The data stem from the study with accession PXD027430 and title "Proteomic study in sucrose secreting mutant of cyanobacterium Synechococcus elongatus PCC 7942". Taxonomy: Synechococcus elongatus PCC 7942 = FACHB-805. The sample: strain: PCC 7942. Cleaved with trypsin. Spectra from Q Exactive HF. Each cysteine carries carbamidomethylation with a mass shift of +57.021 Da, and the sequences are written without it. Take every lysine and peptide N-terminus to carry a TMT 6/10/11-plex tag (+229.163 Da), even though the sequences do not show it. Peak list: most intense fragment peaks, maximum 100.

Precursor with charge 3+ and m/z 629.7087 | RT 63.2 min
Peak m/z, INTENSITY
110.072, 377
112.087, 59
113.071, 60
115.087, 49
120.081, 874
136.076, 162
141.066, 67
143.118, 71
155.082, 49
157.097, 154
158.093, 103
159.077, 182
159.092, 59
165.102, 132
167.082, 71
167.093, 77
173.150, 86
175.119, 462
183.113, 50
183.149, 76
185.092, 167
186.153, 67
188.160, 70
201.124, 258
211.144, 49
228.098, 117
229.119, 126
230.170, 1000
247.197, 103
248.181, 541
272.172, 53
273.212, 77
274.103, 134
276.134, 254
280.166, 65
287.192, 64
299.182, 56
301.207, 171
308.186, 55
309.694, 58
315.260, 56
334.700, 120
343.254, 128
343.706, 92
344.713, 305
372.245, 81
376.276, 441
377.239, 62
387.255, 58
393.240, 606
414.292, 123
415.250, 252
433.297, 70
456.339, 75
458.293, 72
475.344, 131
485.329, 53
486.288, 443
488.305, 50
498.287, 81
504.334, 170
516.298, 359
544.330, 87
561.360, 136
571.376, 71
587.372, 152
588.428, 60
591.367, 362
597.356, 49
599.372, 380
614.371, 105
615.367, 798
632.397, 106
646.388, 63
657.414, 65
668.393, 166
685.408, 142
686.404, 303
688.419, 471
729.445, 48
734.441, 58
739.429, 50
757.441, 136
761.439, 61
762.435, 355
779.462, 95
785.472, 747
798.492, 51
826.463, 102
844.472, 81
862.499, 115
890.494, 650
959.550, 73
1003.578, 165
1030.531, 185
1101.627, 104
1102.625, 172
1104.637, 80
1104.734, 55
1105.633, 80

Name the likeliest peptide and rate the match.
GQTVFQLVPPSQK
Chance of being right: 0.99

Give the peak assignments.
y(1) +K at 376.28 | y(2) +Q at 504.33 | y(3) +S at 591.37 | y(4) +P at 688.42 | y(4)++ at 344.71 | y(5) +P at 785.47 | y(5)++ at 393.24 | b(1) +G at 287.19 | b(2) +Q at 415.25 | b(3) +T at 516.30 | b(4) +V at 615.37 | b(5) +F at 762.44 | b(6) +Q at 890.49 | b(7) +L at 1003.58 | b(3)-H2O at 498.29 | b(4)-H2O at 597.36 | a(2) at 387.26 | a(3) at 488.31 | a(4) at 587.37 | a(5) at 734.44 | a(6) at 862.50 | PS-CO internal at 157.10 | PS-H2O internal at 167.08 | TV-H2O internal at 183.11 | PS internal at 185.09 | TV internal at 201.12 | FQ internal at 276.13 | imm F at 120.08 | tag ion at 230.17
Likely co-fragmented peptide: AALEALSSLR (2+, m/z 630.38): y(1) at 175.12 | b(2) at 372.25 | b(3) at 485.33 | b(4) at 614.37 | y(6) at 646.39 | b(5) at 685.41 | b(6) at 798.49 | y(9) at 959.55